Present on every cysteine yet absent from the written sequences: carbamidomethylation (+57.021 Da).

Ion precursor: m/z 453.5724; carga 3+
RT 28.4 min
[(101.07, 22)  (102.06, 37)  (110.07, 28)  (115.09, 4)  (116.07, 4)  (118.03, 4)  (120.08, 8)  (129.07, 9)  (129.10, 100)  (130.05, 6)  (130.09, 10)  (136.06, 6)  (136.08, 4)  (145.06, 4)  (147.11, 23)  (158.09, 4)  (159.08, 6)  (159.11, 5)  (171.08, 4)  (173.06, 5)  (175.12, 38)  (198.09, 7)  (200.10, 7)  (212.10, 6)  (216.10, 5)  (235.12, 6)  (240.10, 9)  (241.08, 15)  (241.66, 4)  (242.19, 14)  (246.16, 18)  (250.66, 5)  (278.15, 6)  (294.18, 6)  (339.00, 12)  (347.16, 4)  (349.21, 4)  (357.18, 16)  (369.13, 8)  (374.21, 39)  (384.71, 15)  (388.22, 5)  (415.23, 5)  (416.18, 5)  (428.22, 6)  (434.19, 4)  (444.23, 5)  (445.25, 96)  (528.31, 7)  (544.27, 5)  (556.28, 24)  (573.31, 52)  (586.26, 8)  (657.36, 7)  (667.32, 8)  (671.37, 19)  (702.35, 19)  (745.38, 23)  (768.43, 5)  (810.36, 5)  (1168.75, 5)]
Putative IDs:
1. LKQSAEEQAQAR, 98%
Modifications: none
Elemental formula: C55H95N19O21
Calculated mass: 1357.6950 Da
Explained intensity: 48%
Bonds covered: 8 of 11
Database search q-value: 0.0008
Observed mass: 1357.695 Da
Residues whose order the peaks leave open: L1-K2, Q3-A5
Fragment matches: 175.12 -> y1, 246.16 -> y2, 374.21 -> y3, 445.25 -> y4, 573.31 -> y5, 702.35 -> y6, 242.19 -> b2, 528.31 -> b5, 657.36 -> b6, 158.09 -> y1-NH3, 357.18 -> y3-NH3, 428.22 -> y4-NH3, 556.28 -> y5-NH3, 415.23 -> int KQSA, 416.18 -> int QSAE, 101.07 -> immonium Q, 102.06 -> immonium E

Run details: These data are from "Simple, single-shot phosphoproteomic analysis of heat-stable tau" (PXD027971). The study's record names Macaca mulatta and Rattus norvegicus. The sample: material: dorsolateral prefrontal cortex; time: 7 years of age; age group: young; extract: heat-stable fraction, total lysate (unenriched). Proteins were proteolysed with trypsin. Spectra from Q Exactive.